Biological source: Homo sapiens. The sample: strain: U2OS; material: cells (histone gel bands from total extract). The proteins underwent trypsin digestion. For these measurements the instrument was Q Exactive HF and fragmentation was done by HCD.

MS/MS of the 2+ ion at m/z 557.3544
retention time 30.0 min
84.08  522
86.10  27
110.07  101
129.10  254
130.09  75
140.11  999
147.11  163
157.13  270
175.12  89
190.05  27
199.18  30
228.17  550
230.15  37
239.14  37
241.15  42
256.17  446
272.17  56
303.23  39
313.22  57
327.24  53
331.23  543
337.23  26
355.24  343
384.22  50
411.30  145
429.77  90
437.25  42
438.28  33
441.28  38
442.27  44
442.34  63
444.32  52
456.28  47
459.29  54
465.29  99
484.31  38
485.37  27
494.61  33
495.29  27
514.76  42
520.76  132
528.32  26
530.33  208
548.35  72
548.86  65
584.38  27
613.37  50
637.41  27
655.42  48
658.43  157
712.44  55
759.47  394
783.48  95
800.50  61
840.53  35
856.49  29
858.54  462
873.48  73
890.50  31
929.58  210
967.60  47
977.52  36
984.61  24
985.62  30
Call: KVVSGIASKPK [95%]
Elemental formula: C50H92N14O14 | Monoisotopic mass: 1112.6917 Da | Matched intensity: 33% | Cleavages seen: 6 of 10 | From protein: Disks large-associated protein 5 (DLGAP5, Q15398) | Order taken from the database: S4-I6, S8-P10
Fragment ions:
84.08  522 immonium K-NH3
86.10  27 immonium L/I
110.07  101 unassigned
129.10  254 y1-H2O
130.09  75 y1-NH3
140.11  999 unassigned
147.11  163 y1
157.13  270 unassigned
175.12  89 unassigned
190.05  27 unassigned
199.18  30 unassigned
228.17  550 b2
230.15  37 unassigned
239.14  37 unassigned
241.15  42 unassigned
256.17  446 unassigned
272.17  56 unassigned
303.23  39 unassigned
313.22  57 unassigned
327.24  53 b3
331.23  543 unassigned
337.23  26 unassigned
355.24  343 y3-NH3
384.22  50 int. ASKP
411.30  145 unassigned
429.77  90 unassigned
437.25  42 unassigned
438.28  33 unassigned
441.28  38 y4-H2O
442.27  44 y4-NH3
442.34  63 unassigned
444.32  52 unassigned
456.28  47 unassigned
459.29  54 y4
465.29  99 unassigned
484.31  38 b10^2
485.37  27 unassigned
494.61  33 unassigned
495.29  27 unassigned
514.76  42 unassigned
520.76  132 unassigned
528.32  26 unassigned
530.33  208 y5
548.35  72 prec-H2O^2
548.86  65 unassigned
584.38  27 b6
613.37  50 unassigned
637.41  27 b7-H2O
655.42  48 b7
658.43  157 unassigned
712.44  55 unassigned
759.47  394 unassigned
783.48  95 unassigned
800.50  61 unassigned
840.53  35 unassigned
856.49  29 unassigned
858.54  462 unassigned
873.48  73 unassigned
890.50  31 unassigned
929.58  210 unassigned
967.60  47 b10
977.52  36 unassigned
984.61  24 unassigned
985.62  30 y10